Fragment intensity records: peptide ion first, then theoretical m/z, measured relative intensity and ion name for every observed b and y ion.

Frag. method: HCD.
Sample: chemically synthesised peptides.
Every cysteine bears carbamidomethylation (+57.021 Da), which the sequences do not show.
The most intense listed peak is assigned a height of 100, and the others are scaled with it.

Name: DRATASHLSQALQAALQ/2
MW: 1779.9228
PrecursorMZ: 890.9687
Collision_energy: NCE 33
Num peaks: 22
147.0764 54 y1+
260.1605 22 y2+
272.1353 3 b2+
331.1976 2 y3+
426.7198 6 b8++
470.2358 10 b9++
530.2933 3 y5+
534.2651 29 b10++
569.7836 100 b11++
602.2892 8 b6+
626.3256 39 b12++
690.3549 70 b13++
725.8735 69 b14++
739.3482 12 b7+
761.3920 27 b15++
817.9341 5 b16++
852.4323 18 b8+
939.4643 6 b9+
1067.5228 8 b10+
1138.5599 7 b11+
1251.6440 8 b12+
1379.7026 3 b13+

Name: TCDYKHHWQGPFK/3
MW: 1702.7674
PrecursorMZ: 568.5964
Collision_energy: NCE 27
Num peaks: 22
147.1128 15 y1+
262.0856 20 b2+
294.1812 4 y2+
377.1125 8 b3+
448.2554 8 y4+
450.2298 25 y7++
471.6980 8 b7++
518.7592 12 y8++
540.1759 2 b4+
564.7376 7 b8++
576.3140 7 y5+
582.8067 10 y9++
628.7669 3 b9++
657.2776 5 b10++
664.3384 21 y10++
705.8040 5 b11++
721.8518 100 y11++
762.3933 23 y6+
779.3383 26 b12++
801.8672 27 y12++
899.4523 9 y7+
1036.5111 6 y8+

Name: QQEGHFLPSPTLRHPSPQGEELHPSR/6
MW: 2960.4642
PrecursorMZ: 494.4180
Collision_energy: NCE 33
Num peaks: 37
175.1190 10 y1+
180.1055 4 y3++
248.6350 10 y4++
262.1510 6 y2+
290.6273 3 b5++
305.1770 7 y5++
359.2037 100 y3+
364.1616 6 b6++
369.6983 3 y6++
383.8597 53 y10+++
420.7036 3 b7++
434.2196 3 y7++
445.2213 9 y12+++
462.7303 22 y8++
496.2627 25 y4+
526.7596 10 y9++
575.2860 46 y10++
580.2474 5 b5+
580.6360 2 y15+++
609.3467 10 y5+
614.3186 3 y16+++
618.8020 3 y11++
646.6696 10 y17+++
667.3284 3 y12++
675.6802 2 y18+++
727.3158 3 b6+
738.3893 11 y6+
813.9084 3 y14++
814.9182 2 b14++
840.3999 3 b7+
867.4319 3 y7+
868.4298 2 b23+++
870.4504 2 y15++
924.4534 18 y8+
969.5007 3 y17++
1052.5120 5 y9+
1149.5647 2 y10+

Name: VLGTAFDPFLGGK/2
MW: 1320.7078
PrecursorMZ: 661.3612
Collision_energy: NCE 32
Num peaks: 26
147.1128 3 y1+
204.1343 5 y2+
213.1598 56 b2+
261.1557 28 y3+
270.1812 15 b3+
309.6841 1 y6++
367.1976 1 y7++
371.2289 5 b4+
374.2398 21 y4+
440.7318 1 y8++
442.2660 2 b5+
476.2504 1 y9++
521.3082 4 y5+
526.7742 1 y10++
555.2849 1 y11++
611.8270 1 y12++
618.3610 100 y6+
704.3614 1 b7+
733.3879 17 y7+
880.4564 23 y8+
948.4825 1 b9+
951.4935 17 y9+
1052.5411 5 y10+
1061.5667 1 b10+
1109.5626 40 y11+
1222.6466 3 y12+

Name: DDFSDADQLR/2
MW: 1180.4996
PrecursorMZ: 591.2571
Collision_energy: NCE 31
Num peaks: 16
175.1190 9 y1+
231.0612 25 b2+
288.2030 5 y2+
378.1296 8 b3+
402.6960 1 y7++
416.2616 19 y3+
465.1616 3 b4+
476.2302 3 y8++
531.2885 19 y4+
580.1885 1 b5+
602.3256 42 y5+
651.2256 1 b6+
717.3526 60 y6+
804.3846 100 y7+
951.4531 20 y8+
1066.4800 1 y9+

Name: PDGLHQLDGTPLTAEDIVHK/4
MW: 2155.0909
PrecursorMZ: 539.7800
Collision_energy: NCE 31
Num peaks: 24
147.1128 48 y1+
213.0870 20 b2+
270.1085 7 b3+
284.1717 41 y2+
324.6586 25 b6++
381.2007 7 b7++
383.2401 14 y3+
406.2191 18 y7++
438.7141 18 b8++
456.7429 29 y8++
467.2249 12 b9++
496.3242 10 y4+
517.7487 100 b10++
520.2514 24 b5+
561.8113 28 y10++
566.2751 19 b11++
611.3511 49 y5+
622.8171 11 b12++
673.3409 10 b13++
740.3937 70 y6+
761.3940 13 b7+
811.4308 46 y7+
912.4785 60 y8+
1034.4901 27 b10+

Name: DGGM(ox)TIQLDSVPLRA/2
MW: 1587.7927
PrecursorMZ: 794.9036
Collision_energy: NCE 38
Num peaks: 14
173.0557 9 b2+
230.0771 44 b3+
246.1561 9 y2+
359.2401 2 y3+
377.1125 21 b4+
456.2929 100 y4+
478.1602 11 b5+
555.3613 13 y5+
642.3933 75 y6+
757.4203 42 y7+
870.5043 37 y8+
998.5629 83 y9+
1111.6470 34 y10+
1212.6947 20 y11+

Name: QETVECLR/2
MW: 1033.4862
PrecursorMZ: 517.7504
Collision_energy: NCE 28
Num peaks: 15
175.1190 8 y1+
258.1085 11 b2+
288.2030 6 y2+
289.1418 1 y4++
338.6760 5 y5++
359.1561 3 b3+
389.1998 6 y6++
448.2337 32 y3+
458.2245 1 b4+
577.2762 100 y4+
587.2672 1 b5+
676.3447 26 y5+
777.3923 57 y6+
860.3818 1 b7+
906.4349 6 y7+

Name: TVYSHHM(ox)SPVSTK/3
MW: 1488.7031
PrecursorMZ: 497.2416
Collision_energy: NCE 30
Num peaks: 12
147.1128 8 y1+
201.1234 21 b2+
248.1605 4 y2+
335.1925 5 y3+
451.7237 4 y8++
520.2531 18 y9++
531.3137 3 y5+
563.7691 14 y10++
645.3008 100 y11++
694.8350 8 y12++
765.3811 7 y7+
902.4400 6 y8+

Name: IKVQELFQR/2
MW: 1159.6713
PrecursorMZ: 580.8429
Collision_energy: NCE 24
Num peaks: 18
175.1190 5 y1+
242.1863 39 b2+
303.1775 4 y2+
341.2547 16 b3+
410.7192 1 y6++
450.2459 11 y3+
460.2534 3 y7++
469.3133 3 b4+
524.3009 48 y8++
563.3300 13 y4+
598.3559 5 b5+
692.3726 16 y5+
711.4399 5 b6+
820.4312 44 y6+
858.5084 3 b7+
919.4996 100 y7+
986.5670 3 b8+
1047.5946 2 y8+

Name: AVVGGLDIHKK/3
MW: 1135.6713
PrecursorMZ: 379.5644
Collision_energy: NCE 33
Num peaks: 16
147.1128 57 y1+
171.1128 70 b2+
263.1790 6 y4++
275.2078 43 y2+
320.6925 8 y5++
327.2027 6 b4+
377.2345 18 y6++
405.7452 33 y7++
412.2667 64 y3+
434.2560 77 y8++
483.7902 14 y9++
525.3508 43 y4+
640.3777 64 y5+
753.4617 8 y6+
810.4832 26 y7+
867.5047 100 y8+